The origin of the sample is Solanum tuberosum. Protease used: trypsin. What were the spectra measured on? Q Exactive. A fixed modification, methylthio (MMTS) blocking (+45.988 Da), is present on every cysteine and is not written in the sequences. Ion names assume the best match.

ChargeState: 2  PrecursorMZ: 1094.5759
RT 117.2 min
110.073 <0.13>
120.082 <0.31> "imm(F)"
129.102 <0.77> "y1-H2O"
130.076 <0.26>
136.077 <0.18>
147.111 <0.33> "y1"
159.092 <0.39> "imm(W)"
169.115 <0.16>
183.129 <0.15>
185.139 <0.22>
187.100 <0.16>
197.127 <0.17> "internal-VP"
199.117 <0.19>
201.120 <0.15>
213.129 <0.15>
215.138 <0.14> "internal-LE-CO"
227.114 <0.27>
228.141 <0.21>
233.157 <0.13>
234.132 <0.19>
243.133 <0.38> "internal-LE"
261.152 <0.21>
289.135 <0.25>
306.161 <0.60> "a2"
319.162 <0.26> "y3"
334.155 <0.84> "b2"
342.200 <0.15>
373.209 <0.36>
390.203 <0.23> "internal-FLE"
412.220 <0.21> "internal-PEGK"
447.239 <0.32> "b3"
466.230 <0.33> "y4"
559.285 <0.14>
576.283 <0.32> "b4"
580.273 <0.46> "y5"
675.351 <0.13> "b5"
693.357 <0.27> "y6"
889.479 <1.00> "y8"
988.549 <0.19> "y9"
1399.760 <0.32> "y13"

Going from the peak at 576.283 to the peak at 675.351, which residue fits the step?
The distance between the peaks is 99.068, which fits the residue mass of valine (V), 99.068.

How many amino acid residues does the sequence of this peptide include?
The peptide is 19 residues long.

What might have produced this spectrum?
WFLEVNPEGKVPVINFGDK [secure]

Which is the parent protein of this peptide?
GST N-terminal domain-containing protein (KY290_025725, A0ABQ7UXG8), residues 50 to 68 (other genes whose proteins hold it: 2).

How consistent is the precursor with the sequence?
Calculated m/z 1094.5755 implies an error of +0.4 ppm.

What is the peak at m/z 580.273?
m/z 580.273 is due to y5, that is, the last 5 residues (NFGDK), charge 1+.

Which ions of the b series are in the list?
b2, b3, b4 and b5.